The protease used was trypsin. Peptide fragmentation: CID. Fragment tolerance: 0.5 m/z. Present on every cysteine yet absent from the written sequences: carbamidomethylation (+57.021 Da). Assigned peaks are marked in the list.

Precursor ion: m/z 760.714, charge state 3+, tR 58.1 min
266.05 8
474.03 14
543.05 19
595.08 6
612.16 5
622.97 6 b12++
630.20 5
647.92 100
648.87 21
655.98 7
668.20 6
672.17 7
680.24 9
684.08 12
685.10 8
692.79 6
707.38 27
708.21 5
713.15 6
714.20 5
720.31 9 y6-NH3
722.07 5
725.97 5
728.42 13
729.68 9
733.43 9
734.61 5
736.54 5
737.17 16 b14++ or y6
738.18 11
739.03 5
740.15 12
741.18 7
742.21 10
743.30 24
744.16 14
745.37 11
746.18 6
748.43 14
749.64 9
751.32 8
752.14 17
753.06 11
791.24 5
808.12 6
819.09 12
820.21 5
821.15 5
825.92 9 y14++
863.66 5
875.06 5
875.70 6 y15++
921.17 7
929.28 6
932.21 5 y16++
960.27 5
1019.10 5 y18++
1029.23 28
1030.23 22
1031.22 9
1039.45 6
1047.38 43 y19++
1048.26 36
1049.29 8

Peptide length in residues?
Peptide length = 21 residues.

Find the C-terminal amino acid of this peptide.
Residue: lysine (K).

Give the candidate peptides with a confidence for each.
1) SVGSSLVEEDKLDLANSLM(ox)EK | 99%

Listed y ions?
y14, y15, y16, y18 and y19.

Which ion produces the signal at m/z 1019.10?
The ion at m/z 1019.10 is y18++, corresponding to the last 18 residues (SSLVEEDKLDLANSLMEK), charge 2+.

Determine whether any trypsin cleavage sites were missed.
Yes; the enzyme missed 1, after K11.

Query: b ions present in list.
b12.